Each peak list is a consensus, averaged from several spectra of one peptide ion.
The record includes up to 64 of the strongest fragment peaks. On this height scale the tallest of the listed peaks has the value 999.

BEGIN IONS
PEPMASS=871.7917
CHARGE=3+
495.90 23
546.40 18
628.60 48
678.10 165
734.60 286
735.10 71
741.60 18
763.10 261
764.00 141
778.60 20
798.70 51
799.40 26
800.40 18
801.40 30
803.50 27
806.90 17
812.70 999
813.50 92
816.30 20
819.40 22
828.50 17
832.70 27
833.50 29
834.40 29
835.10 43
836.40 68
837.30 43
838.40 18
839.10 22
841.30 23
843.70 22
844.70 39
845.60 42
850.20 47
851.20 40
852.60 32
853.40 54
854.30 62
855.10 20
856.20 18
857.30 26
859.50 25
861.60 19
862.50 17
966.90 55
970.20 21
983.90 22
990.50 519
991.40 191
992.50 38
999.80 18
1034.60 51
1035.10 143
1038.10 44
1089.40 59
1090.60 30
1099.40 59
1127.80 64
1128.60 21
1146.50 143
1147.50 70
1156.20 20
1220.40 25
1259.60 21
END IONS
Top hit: HLLAHPSITDVAVIGVPDMTWGQR
Certainty: 99%
PTMs: none
Theoretical neutral mass: 2612.3533 Da
Matched intensity: 60%
Bonds covered: 6 of 23
Stretches of unproven order: H1-V13, P17-T20, G22-R24
Matched peaks:
mz,ion
990.50,y8
1089.40,y9
1146.50,y10
1259.60,y11
678.10,b13++
734.60,b14++
763.10,b15++
812.70,b16++
1034.60,b20++
1127.80,b21++
991.40,y8 isotope
1090.60,y9 isotope
1147.50,y10 isotope

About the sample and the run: The biological source of the sample is Rattus norvegicus. The fragments were produced by CID. Expect fragment mass errors of up to 0.5 m/z.